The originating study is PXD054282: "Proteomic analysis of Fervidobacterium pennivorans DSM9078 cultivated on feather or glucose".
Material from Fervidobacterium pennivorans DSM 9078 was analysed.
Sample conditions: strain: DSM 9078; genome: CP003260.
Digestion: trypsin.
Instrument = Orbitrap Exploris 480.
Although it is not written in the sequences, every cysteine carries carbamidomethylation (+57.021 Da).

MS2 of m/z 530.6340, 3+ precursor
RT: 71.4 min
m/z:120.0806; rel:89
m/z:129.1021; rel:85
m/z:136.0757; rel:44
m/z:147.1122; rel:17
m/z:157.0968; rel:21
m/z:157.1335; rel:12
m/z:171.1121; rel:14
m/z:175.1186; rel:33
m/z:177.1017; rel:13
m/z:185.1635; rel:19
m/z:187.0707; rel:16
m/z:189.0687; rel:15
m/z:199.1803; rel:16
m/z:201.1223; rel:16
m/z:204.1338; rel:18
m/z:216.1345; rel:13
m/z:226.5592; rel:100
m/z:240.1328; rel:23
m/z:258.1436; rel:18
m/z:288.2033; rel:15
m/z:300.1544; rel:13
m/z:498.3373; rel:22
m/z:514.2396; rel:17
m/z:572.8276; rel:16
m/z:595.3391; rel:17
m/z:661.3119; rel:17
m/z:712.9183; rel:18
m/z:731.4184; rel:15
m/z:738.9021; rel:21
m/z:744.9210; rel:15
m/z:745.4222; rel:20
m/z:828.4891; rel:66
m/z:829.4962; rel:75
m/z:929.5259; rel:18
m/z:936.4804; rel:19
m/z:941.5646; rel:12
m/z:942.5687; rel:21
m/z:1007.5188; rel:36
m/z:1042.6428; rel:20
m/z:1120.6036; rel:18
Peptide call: IGSLVLAFKDEEIR
Reliability: weak
Close rivals: IGSLVLAFKDEELR - weak
These differ only by I and L, which have the same mass.
Neutral mass: 1588.880 Da
Peak identities for the first candidate: [(120.0806, "immonium F"), (171.1121, "b2+"), (175.1186, "y1+"), (240.1328, "b3-H2O+"), (258.1436, "b3+"), (288.2033, "y2+"), (661.3119, "y5+"), (738.9021, "y13++"), (936.4804, "y7+"), (1007.5188, "y8+"), (1120.6036, "y9+")]